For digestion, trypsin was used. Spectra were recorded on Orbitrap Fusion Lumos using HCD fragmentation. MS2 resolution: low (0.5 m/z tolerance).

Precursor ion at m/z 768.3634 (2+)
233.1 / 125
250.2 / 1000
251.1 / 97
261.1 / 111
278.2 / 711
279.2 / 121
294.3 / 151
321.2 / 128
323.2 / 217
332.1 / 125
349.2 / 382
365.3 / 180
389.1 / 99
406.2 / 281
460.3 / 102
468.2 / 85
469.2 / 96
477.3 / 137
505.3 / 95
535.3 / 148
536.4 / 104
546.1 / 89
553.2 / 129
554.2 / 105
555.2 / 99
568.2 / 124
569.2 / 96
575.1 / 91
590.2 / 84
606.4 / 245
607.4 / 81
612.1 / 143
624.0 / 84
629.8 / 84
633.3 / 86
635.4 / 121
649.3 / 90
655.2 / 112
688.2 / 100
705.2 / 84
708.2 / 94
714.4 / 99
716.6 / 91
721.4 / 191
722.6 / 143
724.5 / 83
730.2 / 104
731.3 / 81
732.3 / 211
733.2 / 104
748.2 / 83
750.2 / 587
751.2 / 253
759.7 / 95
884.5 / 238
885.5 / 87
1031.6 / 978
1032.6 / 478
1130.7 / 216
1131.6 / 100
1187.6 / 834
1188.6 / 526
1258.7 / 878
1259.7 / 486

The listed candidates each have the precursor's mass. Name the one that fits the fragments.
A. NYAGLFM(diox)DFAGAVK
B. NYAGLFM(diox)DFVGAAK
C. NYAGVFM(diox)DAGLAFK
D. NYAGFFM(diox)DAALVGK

Candidate C. Number of matched b and y ions: 7 for A, 7 for B, 15 for C and 8 for D.

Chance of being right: 90%
Explained peaks: a2 250.2 | b2-NH3 261.1 | b2 278.2 | y2 294.3 | a3 321.2 | b3-NH3 332.1 | b3 349.2 | y3 365.3 | b4-NH3 389.1 | b4 406.2 | y4-H2O 460.3 | a5 477.3 | b5 505.3 | y5 535.3 | y6 606.4 | y6 iso1 607.4 | y12^2 629.8 | b6-NH3 635.4 | y7 721.4 | prec-H2O^2 759.7 | y8 884.5 | y8 iso1 885.5 | y9 1031.6 | y9 iso1 1032.6 | y10 1130.7 | y10 iso1 1131.6 | y11 1187.6 | y11 iso1 1188.6 | y12 1258.7 | y12 iso1 1259.7